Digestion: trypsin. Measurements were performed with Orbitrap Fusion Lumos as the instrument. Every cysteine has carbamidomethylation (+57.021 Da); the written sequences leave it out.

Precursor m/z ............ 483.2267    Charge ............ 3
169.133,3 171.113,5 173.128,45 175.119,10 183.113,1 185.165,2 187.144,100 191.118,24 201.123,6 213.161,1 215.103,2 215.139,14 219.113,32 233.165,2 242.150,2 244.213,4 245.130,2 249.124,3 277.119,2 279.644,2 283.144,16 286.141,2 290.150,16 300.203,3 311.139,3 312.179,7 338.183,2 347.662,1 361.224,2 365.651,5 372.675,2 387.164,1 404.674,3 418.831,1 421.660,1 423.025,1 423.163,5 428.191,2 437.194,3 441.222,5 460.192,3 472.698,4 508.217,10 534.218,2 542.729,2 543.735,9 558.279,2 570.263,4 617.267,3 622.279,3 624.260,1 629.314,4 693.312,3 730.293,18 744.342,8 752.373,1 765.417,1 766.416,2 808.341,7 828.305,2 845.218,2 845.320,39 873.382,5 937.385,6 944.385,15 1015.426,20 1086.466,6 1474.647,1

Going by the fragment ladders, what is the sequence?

The neutral mass of the precursor (m/z 483.2267, 3+) is 1446.658 Da.

y series, C-terminal residue first, counted from water plus a proton (19.018):
y1 175.119: +156.101 = R
y2 312.179: +137.060 = H
y3 441.222: +129.043 = E
y4 570.263: +129.041 = E
y5 730.293: +160.030 = C(+57.02)
y6 845.320: +115.027 = D
y7 944.385: +99.065 = V
y8 1015.426: +71.041 = A
y9 1086.466: +71.040 = A
Final y -> MH+: 361.20 = residues not identified by this step

Partial sequence: {361.20}AAVDCEEHR.

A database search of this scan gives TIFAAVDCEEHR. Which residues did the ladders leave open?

- TIF: calculated 361.200, observed 361.20
The peptide's calculated mass is 1446.656 Da.

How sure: 0.99
Ion assignments: {"int. AV": 171.113, "y1+": 175.119, "a2+": 187.144, "int. FA-CO": 191.118, "int. VD": 215.103, "b2+": 215.139, "int. FA": 219.113, "int. AAV": 242.150, "y4-NH3++": 277.119, "int. AVD": 286.141, "int. FAA": 290.150, "y2+": 312.179, "y5++": 365.651, "y6++": 423.163, "y3+": 441.222, "y7++": 472.698, "y8++": 508.217, "y9++": 543.735, "y4+": 570.263, "y10++": 617.267, "y5+": 730.293, "y6+": 845.320, "y7+": 944.385, "y8+": 1015.426, "y9+": 1086.466}